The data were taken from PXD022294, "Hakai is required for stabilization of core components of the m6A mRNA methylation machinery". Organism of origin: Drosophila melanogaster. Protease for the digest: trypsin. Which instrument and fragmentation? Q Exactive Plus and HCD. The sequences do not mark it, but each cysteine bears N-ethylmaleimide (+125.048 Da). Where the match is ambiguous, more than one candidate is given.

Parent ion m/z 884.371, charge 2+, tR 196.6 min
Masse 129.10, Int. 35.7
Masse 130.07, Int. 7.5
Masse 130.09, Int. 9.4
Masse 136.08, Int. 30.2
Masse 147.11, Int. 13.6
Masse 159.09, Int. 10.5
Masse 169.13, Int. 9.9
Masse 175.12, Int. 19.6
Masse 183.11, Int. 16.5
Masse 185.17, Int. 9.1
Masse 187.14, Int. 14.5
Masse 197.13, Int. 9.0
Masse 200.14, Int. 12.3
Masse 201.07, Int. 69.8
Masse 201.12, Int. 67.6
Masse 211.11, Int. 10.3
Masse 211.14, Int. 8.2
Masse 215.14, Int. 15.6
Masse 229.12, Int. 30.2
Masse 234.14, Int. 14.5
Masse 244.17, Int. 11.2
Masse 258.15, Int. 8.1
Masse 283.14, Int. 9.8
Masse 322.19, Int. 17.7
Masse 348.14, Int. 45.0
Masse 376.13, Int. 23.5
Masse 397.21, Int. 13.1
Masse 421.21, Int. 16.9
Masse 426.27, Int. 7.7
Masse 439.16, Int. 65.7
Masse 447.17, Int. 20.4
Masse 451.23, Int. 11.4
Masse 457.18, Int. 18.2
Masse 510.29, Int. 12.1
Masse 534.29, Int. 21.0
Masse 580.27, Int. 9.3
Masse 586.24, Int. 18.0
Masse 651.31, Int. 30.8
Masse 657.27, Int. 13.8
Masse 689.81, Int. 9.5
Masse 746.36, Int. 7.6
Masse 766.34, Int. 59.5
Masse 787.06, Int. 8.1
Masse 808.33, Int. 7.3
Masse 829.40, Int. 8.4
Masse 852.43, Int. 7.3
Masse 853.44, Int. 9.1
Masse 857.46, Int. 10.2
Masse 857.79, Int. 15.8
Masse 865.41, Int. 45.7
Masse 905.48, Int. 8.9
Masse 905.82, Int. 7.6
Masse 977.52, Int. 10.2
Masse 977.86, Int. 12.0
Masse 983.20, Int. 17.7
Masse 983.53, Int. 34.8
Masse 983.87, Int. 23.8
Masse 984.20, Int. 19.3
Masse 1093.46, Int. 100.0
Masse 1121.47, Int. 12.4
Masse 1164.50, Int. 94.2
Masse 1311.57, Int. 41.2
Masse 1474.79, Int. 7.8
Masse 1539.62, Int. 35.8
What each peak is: y1 175.12 | y2 322.19 | y3 451.23 | y4 580.27 | y5 651.31 | y6 766.34 | y7 865.41 | y8 1093.46 | y9 1164.50 | y10 1311.57 | y11 1539.62 | b2 229.12 | b3 457.18 | b2-H2O 211.11 | b3-H2O 439.16 | b4-H2O 586.24 | b5-H2O 657.27 | a2 201.12 | int(CF-CO) 348.14 | int(CF) 376.13 | int(CFA) 447.17
Candidates:
#1 EVCFACVDAEEFR, probability 99%
Modifications: only the fixed ones
Chemical formula: C77H110N18O26S2
Monoisotopic mass: 1766.7280 Da
Bond coverage: 11 of 12
Species: Drosophila melanogaster
Precursor neutral mass: 1766.727 Da